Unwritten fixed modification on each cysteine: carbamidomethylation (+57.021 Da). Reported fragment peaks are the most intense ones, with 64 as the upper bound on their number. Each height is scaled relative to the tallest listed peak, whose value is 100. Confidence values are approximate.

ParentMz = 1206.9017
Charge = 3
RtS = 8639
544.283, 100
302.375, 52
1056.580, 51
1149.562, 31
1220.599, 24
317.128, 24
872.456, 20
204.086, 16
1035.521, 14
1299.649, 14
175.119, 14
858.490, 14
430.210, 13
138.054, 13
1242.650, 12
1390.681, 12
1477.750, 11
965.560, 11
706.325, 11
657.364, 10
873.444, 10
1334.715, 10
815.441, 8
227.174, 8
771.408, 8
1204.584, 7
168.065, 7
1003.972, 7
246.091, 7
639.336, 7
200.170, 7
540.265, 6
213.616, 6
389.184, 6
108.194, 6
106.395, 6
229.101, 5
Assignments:
175.119  y1 +R
544.283  y5
657.364  y6 +L
771.408  y7 +N
872.456  y8 +T
1035.521  y9 +Y
1149.562  y10 +N
1220.599  y11 +A
1477.750  y14 +SGL
246.091  b2 +NM
317.128  b3 +A
430.210  b4 +L
706.325  b6 +FE
227.174  internal LL
873.444  y8 M+1
Proposed peptide: NMALFEEEMDTSPM[Oxidation]VSSLLSGLANYTNLPQGSR [low] or NMALFEEEM[Oxidation]DTSPMVSSLLSGLANYTNLPQGSR [low]
Positional isomers that this scan does not fully resolve.
Protein's organism: Mus musculus

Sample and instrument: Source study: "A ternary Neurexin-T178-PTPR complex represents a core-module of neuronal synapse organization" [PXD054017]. Species in the dataset: Mus musculus and Rattus norvegicus. Recorded for this sample: material: brain membrane fraction; treatment: none (input membranes); method: Q Exactive HF-X, HCD top25. Proteins were digested with trypsin. The technique used to fragment the peptides was HCD.